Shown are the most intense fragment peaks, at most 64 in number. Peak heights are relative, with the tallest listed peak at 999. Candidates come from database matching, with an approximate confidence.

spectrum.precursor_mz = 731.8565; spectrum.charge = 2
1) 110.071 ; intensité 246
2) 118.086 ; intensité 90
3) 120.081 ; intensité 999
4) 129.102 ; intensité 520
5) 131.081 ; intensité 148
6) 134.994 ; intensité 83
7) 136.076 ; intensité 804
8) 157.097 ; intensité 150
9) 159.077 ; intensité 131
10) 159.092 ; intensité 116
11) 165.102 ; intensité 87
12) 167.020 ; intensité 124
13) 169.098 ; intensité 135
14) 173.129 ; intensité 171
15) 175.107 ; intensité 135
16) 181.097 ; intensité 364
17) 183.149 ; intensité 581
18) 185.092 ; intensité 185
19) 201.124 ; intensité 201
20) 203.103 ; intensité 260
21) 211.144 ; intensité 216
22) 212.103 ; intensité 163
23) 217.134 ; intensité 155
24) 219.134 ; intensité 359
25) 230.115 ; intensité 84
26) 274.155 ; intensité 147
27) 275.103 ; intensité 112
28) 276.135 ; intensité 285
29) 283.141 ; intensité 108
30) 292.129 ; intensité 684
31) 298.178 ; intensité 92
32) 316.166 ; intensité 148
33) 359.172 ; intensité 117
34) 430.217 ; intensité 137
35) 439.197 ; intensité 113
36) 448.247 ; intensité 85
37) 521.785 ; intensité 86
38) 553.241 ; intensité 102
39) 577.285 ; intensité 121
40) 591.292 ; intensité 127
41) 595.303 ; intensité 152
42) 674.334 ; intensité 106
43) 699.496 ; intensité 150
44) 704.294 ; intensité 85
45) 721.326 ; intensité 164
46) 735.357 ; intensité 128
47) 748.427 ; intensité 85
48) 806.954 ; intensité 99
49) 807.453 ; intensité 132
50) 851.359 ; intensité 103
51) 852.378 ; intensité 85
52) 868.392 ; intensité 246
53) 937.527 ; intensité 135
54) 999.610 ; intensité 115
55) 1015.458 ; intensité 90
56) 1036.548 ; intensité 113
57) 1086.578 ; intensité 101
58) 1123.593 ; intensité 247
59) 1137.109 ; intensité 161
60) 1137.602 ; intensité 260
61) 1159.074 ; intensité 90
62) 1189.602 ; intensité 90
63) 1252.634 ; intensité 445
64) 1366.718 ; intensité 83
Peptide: YQFNPAFFQTTV (99%)
Error: +3.8 ppm
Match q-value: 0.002
Protein: Eukaryotic translation initiation factor 3 subunit K (EIF3K, Q9UBQ5)
Taxon: Homo sapiens
Observed mass: 1461.698 Da
Order not fixed by the main ion series: Y1-Q2, P5-A6, Q9-T10
Explained peaks: Imm-F = 120.081; Imm-Y = 136.076; b2 = 292.129; y2 = 219.134; b7 = 868.392; y2-H2O = 201.124; b6 = 721.326; y5 = 595.303; internal PAF = 316.166; internal PAFFQ = 591.292; internal FNP = 359.172; b3 = 439.197; b2-NH3 = 275.103; internal NPA = 283.141; b7-NH3 = 851.359; b4 = 553.241; b8 = 1015.458; y1 = 118.086; b6-NH3 = 704.294; y4 = 448.247

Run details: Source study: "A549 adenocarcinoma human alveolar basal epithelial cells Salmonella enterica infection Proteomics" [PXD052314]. Organisms in this study: Escherichia coli and Homo sapiens. Sample conditions: strain: A549; material: cells. Sample preparation did not include digestion with a protease. Acquired on Orbitrap Exploris 480 with HCD.